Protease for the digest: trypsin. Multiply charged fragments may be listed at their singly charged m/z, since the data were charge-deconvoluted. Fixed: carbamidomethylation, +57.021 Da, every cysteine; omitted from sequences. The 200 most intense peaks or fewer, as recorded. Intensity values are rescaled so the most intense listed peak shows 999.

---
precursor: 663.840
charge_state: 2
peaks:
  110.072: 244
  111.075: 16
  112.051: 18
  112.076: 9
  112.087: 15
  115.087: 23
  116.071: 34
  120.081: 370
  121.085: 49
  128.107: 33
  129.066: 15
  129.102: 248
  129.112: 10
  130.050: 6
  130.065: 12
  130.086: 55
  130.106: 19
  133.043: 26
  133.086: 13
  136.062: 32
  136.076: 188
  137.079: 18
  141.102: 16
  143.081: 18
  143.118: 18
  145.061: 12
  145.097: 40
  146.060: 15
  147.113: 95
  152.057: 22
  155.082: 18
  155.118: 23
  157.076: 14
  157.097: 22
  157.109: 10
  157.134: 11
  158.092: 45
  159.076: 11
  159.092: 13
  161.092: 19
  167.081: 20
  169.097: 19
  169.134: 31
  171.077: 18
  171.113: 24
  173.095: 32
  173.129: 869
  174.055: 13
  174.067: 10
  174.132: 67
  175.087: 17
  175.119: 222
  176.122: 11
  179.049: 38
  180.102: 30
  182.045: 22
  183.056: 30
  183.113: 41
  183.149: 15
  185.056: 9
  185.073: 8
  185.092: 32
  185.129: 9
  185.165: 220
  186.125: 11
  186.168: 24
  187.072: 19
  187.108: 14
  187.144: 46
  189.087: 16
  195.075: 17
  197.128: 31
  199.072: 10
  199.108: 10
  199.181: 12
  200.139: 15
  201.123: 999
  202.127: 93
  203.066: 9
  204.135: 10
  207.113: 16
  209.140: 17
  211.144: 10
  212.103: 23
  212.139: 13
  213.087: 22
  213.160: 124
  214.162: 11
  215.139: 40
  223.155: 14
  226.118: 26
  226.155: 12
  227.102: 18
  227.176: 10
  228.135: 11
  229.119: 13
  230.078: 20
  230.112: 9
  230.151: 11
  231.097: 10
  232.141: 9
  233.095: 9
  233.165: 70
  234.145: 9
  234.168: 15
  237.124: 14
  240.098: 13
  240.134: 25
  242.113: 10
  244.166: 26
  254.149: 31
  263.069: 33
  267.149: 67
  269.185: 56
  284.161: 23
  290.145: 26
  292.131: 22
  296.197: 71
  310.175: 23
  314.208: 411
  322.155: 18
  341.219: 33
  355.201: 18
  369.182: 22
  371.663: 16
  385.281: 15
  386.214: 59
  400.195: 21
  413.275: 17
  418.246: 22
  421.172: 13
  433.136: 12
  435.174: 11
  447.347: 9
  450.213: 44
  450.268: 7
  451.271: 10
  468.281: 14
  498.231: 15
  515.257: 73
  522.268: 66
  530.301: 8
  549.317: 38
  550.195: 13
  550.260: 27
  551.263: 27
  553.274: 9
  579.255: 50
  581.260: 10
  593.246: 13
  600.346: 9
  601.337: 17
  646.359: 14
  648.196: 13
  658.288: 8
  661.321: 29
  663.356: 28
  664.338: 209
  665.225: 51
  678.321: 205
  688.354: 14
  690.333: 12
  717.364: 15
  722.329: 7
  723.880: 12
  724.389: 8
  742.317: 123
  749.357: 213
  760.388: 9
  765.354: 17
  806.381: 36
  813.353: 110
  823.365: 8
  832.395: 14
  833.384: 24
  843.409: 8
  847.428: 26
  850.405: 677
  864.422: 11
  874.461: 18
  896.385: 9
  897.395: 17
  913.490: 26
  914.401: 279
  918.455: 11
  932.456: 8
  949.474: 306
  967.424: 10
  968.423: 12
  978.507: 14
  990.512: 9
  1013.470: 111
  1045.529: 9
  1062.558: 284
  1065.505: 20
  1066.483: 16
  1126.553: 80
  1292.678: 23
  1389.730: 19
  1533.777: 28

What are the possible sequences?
{"TVLVTAYEQM[+15.9949]R": "confident"}

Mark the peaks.
175.119 (y1); 322.155 (y2); 450.213 (y3); 579.255 (y4); 742.317 (y5); 371.663 (y5^2); 813.353 (y6); 914.401 (y7); 1013.470 (y8); 1126.553 (y9); 201.123 (b2); 314.208 (b3); 413.275 (b4); 157.109 (y1-H2O); 158.092 (y1-NH3); 386.214 (y3-CH4SO); 515.257 (y4-CH4SO); 678.321 (y5-CH4SO); 749.357 (y6-CH4SO); 850.405 (y7-CH4SO); 896.385 (y7-H2O); 949.474 (y8-CH4SO); 498.231 (y8-H2O^2); 1062.558 (y9-CH4SO); 183.113 (b2-H2O); 296.197 (b3-H2O); 173.129 (a2); 385.281 (a4); 185.165 (int(VL-CO)); 213.160 (int(VL)); 421.172 (int(YEQ)); 112.087 (R-NH3 immonium); 129.112 (R immonium); 136.076 (Y immonium); 137.079 (Y immonium M+1); 174.132 (a2 M+1); 176.122 (y1 M+1); 186.168 (int(VL-CO) M+1); 202.127 (b2 M+1); 214.162 (int(VL) M+1)

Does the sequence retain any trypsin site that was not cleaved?
No missed cleavages.

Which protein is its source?
Rabenosyn-5 (LOC118266964, A0A9R0D148, Spodoptera frugiperda), residues 239 to 249; number of other genes with the same peptide: 2.